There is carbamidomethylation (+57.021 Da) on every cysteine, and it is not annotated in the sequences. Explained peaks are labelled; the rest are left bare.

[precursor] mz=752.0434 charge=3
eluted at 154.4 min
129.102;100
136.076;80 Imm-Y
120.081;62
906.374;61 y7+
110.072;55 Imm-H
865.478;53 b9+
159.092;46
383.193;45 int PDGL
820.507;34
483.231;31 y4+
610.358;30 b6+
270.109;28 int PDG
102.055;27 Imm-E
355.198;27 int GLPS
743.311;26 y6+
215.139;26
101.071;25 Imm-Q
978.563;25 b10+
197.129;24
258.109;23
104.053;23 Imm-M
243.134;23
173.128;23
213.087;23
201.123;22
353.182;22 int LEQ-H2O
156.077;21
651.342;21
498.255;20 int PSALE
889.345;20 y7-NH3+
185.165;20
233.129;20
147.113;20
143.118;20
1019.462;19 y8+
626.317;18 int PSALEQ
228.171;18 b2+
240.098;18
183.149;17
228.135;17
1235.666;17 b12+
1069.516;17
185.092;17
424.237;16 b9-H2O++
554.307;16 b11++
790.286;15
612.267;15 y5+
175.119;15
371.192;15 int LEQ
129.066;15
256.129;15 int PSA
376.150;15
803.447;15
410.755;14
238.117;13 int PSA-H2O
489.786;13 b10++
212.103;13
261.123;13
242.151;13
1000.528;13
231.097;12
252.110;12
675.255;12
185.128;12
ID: KVPDGLPSALEQLYMEHNNV, 99%
Mass error: -0.7 ppm
Bond coverage: 10 of 19
Source protein: Fibromodulin (FMOD, Q06828)
Species: Homo sapiens
Precursor neutral mass: 2253.108 Da
Stretches of unproven order: K1-V2, P3-L6, P7-A9, H17-V20

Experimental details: Sample from Homo sapiens. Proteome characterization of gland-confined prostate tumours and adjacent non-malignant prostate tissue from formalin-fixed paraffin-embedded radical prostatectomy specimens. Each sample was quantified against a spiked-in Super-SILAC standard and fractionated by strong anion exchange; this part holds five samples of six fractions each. Conditions of this sample: material: prostate tissue, formalin-fixed paraffin-embedded; method: Super-SILAC spike-in standard, SAX fractionation, Q Exactive; extract: whole cell protein extract, FASP digest. The fragmentation method was HCD.